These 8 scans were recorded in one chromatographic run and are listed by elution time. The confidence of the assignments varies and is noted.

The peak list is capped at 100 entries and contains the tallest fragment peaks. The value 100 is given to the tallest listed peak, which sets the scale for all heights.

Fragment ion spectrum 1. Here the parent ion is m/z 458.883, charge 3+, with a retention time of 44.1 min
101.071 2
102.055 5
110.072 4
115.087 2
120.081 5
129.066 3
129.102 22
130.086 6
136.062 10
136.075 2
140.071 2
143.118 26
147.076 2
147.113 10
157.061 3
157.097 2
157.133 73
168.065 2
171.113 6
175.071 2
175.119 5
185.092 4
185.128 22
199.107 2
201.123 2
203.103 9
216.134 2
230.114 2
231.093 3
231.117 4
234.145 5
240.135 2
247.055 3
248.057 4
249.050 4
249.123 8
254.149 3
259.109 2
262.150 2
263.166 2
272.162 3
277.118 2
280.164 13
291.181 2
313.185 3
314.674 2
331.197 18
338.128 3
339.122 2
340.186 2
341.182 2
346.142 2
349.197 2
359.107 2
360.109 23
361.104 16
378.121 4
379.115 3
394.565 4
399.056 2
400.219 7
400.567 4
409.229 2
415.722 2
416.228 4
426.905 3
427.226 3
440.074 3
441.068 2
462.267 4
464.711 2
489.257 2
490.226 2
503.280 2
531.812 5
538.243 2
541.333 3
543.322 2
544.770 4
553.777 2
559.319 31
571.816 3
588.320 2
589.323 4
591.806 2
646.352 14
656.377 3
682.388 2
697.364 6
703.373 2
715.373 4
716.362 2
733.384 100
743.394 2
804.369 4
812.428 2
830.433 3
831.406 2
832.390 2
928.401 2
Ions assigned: 147.113 is y1 +K | 234.145 is y2 +S | 331.197 is y3 +P | 464.711 is y9++ | 538.243 is y10++ +F | 171.113 is b2 +AV | 129.102 is y1-H2O | 130.086 is y1-NH3 | 216.134 is y2-H2O | 313.185 is y3-H2O | 157.097 is y3-H2O++ | 400.219 is y4-H3PO4 | 656.377 is y7-H3PO4 | 830.433 is y9-H3PO4 | 415.722 is y9-H3PO4++ | 489.257 is y10-H3PO4++ | 553.777 is y11-H3PO4++ | 143.118 is a2 | 272.162 is a3 | 102.055 is E immonium | 120.081 is F immonium
ID: AVEFSSGAKS(ph)PSK
Confidence: 90%
Alternative assignments: AVEFS(ph)SGAKSPSK (prob. 5%)
The doubt is over which residue is modified.
Calculated mass: 1373.6228 Da; Cleavages seen: 6 of 12
Further peaks fit a co-eluting peptide: AISSPTVSR [z=2] - 175.119 is y1 | 185.128 is b2 | 262.150 is y2 | 462.267 is y4 | 559.319 is y5 | 646.352 is y6 | 733.384 is y7 | 743.394 is b8

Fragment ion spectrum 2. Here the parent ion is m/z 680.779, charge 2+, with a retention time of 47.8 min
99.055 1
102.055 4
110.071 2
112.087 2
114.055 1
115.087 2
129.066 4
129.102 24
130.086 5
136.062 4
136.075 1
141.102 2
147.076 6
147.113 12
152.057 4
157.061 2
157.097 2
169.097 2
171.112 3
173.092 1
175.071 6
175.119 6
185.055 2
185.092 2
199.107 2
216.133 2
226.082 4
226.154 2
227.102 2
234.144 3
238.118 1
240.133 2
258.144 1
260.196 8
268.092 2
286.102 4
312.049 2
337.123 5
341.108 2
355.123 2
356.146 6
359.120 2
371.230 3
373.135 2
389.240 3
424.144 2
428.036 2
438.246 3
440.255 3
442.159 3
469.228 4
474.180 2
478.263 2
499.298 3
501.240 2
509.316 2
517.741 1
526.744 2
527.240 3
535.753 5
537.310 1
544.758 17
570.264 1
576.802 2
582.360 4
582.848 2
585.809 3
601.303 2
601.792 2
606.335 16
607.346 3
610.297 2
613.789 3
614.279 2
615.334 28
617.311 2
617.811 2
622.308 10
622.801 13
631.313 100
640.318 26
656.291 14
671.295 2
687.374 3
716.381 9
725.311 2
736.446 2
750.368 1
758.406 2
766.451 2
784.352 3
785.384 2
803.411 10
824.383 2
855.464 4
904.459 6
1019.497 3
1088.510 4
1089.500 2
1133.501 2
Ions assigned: 147.113 is y1 +K | 260.196 is y2 +L | 389.240 is y3 +E | 615.334 is y5 +PE | 716.381 is y6 +T | 803.411 is y7 +S | 904.459 is y8 +T | 1019.497 is y9 +D | 175.071 is b2 +SS | 129.102 is y1-H2O | 130.086 is y1-NH3 | 371.230 is y3-H2O | 501.240 is y9-H2O++ | 1088.510 is y10-H3PO4 | 544.758 is y10-H3PO4++ | 157.061 is b2-H2O | 359.120 is b4-H3PO4 | 147.076 is a2 | 356.146 is int. PEE | 469.228 is int. PEEL | 102.055 is E immonium
ID: SSS(ph)DTSTPEELK
Confidence: 95%
Alternative assignments: none found
Calculated mass: 1359.5443 Da; Cleavages seen: 9 of 11

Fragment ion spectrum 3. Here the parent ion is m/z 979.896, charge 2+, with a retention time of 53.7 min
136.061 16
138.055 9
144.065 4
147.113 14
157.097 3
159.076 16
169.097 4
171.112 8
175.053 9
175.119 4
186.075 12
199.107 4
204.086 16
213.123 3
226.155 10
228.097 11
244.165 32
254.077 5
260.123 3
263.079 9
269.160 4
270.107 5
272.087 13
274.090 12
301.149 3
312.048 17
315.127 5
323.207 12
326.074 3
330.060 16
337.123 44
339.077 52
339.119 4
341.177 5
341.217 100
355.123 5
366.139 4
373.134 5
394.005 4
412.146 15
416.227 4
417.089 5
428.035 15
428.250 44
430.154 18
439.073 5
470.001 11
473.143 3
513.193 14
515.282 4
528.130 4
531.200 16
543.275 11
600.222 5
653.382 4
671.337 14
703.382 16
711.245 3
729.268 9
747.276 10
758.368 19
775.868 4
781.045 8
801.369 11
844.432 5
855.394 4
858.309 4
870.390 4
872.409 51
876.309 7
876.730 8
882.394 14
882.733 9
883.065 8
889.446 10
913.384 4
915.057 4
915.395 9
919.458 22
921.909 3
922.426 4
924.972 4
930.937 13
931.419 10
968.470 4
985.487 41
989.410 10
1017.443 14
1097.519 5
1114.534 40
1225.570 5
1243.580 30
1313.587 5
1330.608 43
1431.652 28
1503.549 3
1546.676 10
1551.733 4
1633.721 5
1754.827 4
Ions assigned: 147.113 is y1 +K | 244.165 is y2 +P | 341.217 is y3 +P | 428.250 is y4 +S | 543.275 is y5 +D | 671.337 is y6 +Q | 758.368 is y7 +S | 872.409 is y8 +N | 985.487 is y9 +L | 1114.534 is y10 +E | 1243.580 is y11 +E | 1330.608 is y12 +S | 1431.652 is y13 +T | 1546.676 is y14 +D | 1633.721 is y15 +S | 159.076 is b2 +SA | 326.074 is b3 +S(ph) | 528.130 is b5 +SD | 226.155 is y2-H2O | 323.207 is y3-H2O | 855.394 is y8-NH3 | 968.470 is y9-NH3 | 1097.519 is y10-NH3 | 1225.570 is y11-H2O | 1313.587 is y12-NH3 | 228.097 is b3-H3PO4 | 315.127 is b4-H3PO4 | 430.154 is b5-H3PO4 | 531.200 is b6-H3PO4 | 747.276 is b8-H3PO4 | 876.309 is b9-H3PO4 | 989.410 is b10-H3PO4
ID: SAS(ph)SDTSEELNSQDSPPK
Confidence: 85%
Alternative assignments: S(ph)ASSDTSEELNSQDSPPK (prob. 10%)
The doubt is over which residue is modified.
Calculated mass: 1957.7790 Da; Cleavages seen: 16 of 17

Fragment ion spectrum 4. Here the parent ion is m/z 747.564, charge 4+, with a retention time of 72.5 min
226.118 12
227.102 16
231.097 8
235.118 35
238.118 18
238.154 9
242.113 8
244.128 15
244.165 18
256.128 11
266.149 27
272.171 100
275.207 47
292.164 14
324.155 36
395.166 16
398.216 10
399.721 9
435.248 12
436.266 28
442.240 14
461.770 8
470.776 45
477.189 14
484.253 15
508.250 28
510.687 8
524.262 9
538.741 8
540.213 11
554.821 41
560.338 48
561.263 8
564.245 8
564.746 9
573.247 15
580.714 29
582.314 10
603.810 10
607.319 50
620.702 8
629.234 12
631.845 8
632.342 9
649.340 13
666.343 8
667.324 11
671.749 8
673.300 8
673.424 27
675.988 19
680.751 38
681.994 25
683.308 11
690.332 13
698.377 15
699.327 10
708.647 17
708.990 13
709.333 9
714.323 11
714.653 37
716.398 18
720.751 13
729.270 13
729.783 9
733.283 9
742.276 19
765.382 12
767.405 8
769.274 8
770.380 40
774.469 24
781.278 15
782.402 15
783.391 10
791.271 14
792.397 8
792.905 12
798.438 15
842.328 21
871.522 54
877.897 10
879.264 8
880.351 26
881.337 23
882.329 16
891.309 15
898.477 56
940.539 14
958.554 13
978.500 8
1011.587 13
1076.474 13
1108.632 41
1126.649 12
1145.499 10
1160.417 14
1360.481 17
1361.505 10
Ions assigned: 275.207 is y2 +KK | 560.338 is y5 +GLD | 673.424 is y6 +I | 774.469 is y7 +T | 871.522 is y8 +P | 436.266 is y8++ | 603.810 is y11++ +PAS(ph) | 765.382 is y14++ +PPE | 891.309 is b16++ | 940.539 is y9-H3PO4 | 470.776 is y9-H3PO4++ | 1011.587 is y10-H3PO4 | 1108.632 is y11-H3PO4 | 554.821 is y11-H3PO4++ | 716.398 is y14-H3PO4++ | 680.751 is b13-H3PO4++ | 842.328 is b16-H3PO4++ | 324.155 is int. PPE
ID: AEPHSEDDSHDAS(ph)PPEPAS(ph)PTIGLDKK
Confidence: 70%
Alternative assignments: AEPHSEDDS(ph)HDASPPEPAS(ph)PTIGLDKK (prob. 10%); AEPHS(ph)EDDSHDASPPEPAS(ph)PTIGLDKK (prob. 5%)
The doubt is over which residue is modified.
Protein match: Sterile alpha motif domain containing 14 (SAMD14, F7GTU7)

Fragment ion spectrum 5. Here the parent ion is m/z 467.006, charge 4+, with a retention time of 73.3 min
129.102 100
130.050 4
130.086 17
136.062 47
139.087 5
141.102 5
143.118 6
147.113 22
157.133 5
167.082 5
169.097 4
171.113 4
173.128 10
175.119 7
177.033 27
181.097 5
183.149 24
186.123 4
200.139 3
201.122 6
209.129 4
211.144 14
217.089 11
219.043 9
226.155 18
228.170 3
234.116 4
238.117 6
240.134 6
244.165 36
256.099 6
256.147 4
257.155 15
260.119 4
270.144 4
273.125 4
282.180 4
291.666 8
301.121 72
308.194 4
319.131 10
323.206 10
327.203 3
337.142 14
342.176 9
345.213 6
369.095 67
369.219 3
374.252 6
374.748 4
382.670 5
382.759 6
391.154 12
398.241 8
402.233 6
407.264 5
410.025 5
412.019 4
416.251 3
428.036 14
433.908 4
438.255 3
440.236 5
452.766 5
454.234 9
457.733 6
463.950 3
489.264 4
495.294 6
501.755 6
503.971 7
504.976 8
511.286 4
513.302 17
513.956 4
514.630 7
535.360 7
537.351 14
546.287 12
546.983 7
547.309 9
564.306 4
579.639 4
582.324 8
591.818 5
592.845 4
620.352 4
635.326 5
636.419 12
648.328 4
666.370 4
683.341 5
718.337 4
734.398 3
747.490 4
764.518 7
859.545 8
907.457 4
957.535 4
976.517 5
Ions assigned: 147.113 is y1 +K | 402.233 is y4 +PSA | 489.264 is y5 +S | 546.287 is y6 +G | 683.341 is y7 +H | 342.176 is y7++ | 579.639 is y16+++ | 226.155 is b2 +KP | 323.206 is b3 +P | 535.360 is b5 +LV | 129.102 is y1-H2O | 130.086 is y1-NH3 | 200.139 is y2-H2O | 201.122 is y2-NH3 | 440.236 is y9-H3PO4++ | 976.517 is y10-H3PO4 | 666.370 is y13-H3PO4++ | 209.129 is b2-NH3
ID: KPPLVKQPT(ph)LHGSPSAK
Confidence: 90%
Alternative assignments: none found
Calculated mass: 1863.9972 Da; Cleavages seen: 9 of 16

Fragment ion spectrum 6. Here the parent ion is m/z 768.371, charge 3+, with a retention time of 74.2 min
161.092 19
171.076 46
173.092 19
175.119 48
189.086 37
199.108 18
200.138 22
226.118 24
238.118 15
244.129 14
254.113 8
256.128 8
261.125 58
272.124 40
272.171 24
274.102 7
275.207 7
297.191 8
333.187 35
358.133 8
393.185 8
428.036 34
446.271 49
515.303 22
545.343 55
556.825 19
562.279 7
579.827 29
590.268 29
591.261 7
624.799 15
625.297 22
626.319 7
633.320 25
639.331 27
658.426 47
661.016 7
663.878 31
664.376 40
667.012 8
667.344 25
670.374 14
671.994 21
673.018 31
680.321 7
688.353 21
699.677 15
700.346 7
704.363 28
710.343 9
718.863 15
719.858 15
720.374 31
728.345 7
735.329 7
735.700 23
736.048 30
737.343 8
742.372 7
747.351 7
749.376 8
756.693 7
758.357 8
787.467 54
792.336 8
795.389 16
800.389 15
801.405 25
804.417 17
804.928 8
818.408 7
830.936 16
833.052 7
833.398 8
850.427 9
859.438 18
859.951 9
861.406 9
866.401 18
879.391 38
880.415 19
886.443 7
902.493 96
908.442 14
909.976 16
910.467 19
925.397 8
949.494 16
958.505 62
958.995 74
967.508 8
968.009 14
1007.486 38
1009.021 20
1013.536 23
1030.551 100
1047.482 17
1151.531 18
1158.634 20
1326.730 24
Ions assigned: 175.119 is y1 +R | 333.187 is y3 +SA | 446.271 is y4 +I | 545.343 is y5 +V | 658.426 is y6 +L | 787.467 is y7 +E | 902.493 is y8 +D | 1030.551 is y9 +Q | 1158.634 is y10 +K | 579.827 is y10++ | 1326.730 is y12 +PA | 663.878 is y12++ | 908.442 is y17++ | 1007.486 is y19++ +PT | 671.994 is y19+++ | 189.086 is b2 +TS | 830.936 is y16-H3PO4++ | 909.976 is y18-H3PO4++ | 958.505 is y19-H3PO4++ | 1009.021 is y20-H3PO4++ | 171.076 is b2-H2O | 272.124 is b3-H2O | 879.391 is b10-H3PO4 | 1047.482 is b12-H3PO4 | 161.092 is a2 | 199.108 is int. TP | 200.138 is int. AK | 238.118 is int. PTG-H2O | 256.128 is int. PTG | 297.191 is int. PAK | 393.185 is int. PTGH | 664.376 is y12++ isotope
ID: TSTPTGHGAS(ph)PAKQDELVISAR
Confidence: 99%
Alternative assignments: none found
Calculated mass: 2302.0955 Da; Cleavages seen: 13 of 21

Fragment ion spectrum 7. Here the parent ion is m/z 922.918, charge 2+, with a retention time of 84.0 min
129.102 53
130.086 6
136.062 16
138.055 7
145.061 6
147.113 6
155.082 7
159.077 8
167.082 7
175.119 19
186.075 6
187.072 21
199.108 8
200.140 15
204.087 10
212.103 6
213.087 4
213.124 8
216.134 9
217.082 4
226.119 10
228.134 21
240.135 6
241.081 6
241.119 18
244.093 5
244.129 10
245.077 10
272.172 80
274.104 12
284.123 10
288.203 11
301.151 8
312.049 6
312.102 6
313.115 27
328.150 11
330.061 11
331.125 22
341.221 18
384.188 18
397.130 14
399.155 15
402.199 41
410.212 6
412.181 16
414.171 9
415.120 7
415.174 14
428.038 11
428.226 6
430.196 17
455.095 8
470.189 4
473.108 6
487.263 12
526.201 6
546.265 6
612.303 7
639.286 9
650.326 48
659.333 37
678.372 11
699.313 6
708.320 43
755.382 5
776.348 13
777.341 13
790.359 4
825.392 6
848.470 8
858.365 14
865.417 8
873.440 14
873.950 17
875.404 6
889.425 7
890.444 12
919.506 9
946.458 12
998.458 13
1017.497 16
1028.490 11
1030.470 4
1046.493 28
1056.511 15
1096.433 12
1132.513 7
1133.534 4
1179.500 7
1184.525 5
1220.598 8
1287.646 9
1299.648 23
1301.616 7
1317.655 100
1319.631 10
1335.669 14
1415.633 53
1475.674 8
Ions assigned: 175.119 is y1 +R | 272.172 is y2 +P | 526.201 is y4 +SS(ph) | 639.286 is y5 +L | 776.348 is y6 +H | 889.425 is y7 +L | 946.458 is y8 +G | 1017.497 is y9 +A | 1132.513 is y10 +D | 1415.633 is y13 +PGE | 708.320 is y13++ | 187.072 is b2 +GE | 274.104 is b3 +S | 331.125 is b4 +G | 430.196 is b5 +V | 1319.631 is b14 | 428.226 is y4-H3PO4 | 678.372 is y6-H3PO4 | 848.470 is y8-H3PO4 | 919.506 is y9-H3PO4 | 1220.598 is y12-H3PO4 | 1317.655 is y13-H3PO4 | 659.333 is y13-H3PO4++ | 699.313 is y13-H2O++ | 313.115 is b4-H2O | 412.181 is b5-H2O | 1301.616 is b14-H2O | 1475.674 is b16-H3PO4 | 159.077 is a2 | 402.199 is a5 | 145.061 is int. SG | 155.082 is int. PG | 217.082 is int. ES | 226.119 is int. SGV-H2O | 244.093 is int. DAG | 244.129 is int. SGV | 245.077 is int. ED | 284.123 is int. PGE | 399.155 is int. PGED | 470.189 is int. PGEDA
ID: GESGVPGEDAGLHLSS(ph)PR
Confidence: 85%
Alternative assignments: none of these (prob. 15%)
Calculated mass: 1843.8102 Da; Cleavages seen: 13 of 17

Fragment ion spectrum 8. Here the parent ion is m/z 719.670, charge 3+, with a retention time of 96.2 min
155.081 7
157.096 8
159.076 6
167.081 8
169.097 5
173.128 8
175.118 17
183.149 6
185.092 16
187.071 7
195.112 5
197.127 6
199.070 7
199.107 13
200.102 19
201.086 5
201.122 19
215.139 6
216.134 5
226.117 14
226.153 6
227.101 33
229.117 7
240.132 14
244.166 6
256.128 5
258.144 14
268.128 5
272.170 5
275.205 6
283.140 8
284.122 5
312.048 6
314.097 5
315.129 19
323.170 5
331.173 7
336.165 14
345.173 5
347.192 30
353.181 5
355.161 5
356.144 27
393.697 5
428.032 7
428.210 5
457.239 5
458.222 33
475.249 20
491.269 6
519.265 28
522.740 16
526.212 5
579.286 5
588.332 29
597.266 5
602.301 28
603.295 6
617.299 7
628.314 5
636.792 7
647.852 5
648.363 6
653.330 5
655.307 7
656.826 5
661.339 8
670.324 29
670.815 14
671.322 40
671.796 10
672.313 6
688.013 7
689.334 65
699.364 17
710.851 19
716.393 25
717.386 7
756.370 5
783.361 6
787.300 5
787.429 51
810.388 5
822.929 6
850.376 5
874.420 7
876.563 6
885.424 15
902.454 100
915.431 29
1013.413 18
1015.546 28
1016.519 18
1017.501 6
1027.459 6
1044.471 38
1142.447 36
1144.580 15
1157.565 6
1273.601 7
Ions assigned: 347.192 is y3 +AEK | 475.249 is y4 +Q | 588.332 is y5 +L | 716.393 is y6 +Q | 787.429 is y7 +A | 902.454 is y8 +D | 1015.546 is y9 +I | 1144.580 is y10 +E | 519.265 is b4 | 1013.413 is b8 | 1142.447 is b9 +E | 258.144 is y2-H2O | 457.239 is y4-H2O | 458.222 is y4-NH3 | 699.364 is y6-NH3 | 885.424 is y8-NH3 | 628.314 is y11-H2O++ | 602.301 is b5-H2O | 689.334 is b6-H3PO4 | 345.173 is b6-H3PO4++ | 393.697 is b7-H3PO4++ | 915.431 is b8-H3PO4 | 1044.471 is b9-H3PO4 | 522.740 is b9-H3PO4++ | 579.286 is b10-H3PO4++ | 636.792 is b11-H3PO4++ | 672.313 is b12-H3PO4++ | 491.269 is a4 | 159.076 is int. DA-CO | 187.071 is int. DA | 199.107 is int. PE-CO | 200.102 is int. AQ | 201.086 is int. AE | 201.122 is int. ID-CO | 227.101 is int. PE | 229.117 is int. ID | 315.129 is int. DAQ | 356.144 is int. PEE | 428.210 is int. IDAQ
ID: ARQYTS(ph)PEEIDAQLQAEK
Confidence: 80%
Alternative assignments: ARQYT(ph)SPEEIDAQLQAEK (prob. 20%)
The doubt is over which residue is modified.
Protein match: PDGFA associated protein 1 (PDAP1, F7BKG0)

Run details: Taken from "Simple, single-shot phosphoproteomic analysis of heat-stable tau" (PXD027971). Species in the dataset: Macaca mulatta and Rattus norvegicus. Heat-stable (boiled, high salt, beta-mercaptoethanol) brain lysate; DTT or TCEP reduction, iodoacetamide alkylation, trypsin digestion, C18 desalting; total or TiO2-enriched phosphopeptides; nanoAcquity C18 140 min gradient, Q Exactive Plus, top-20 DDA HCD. Sample conditions: material: dorsolateral prefrontal cortex; time: 25.3 years of age; age group: aged; extract: heat-stable fraction, TiO2 phosphopeptide enrichment. Digest: trypsin.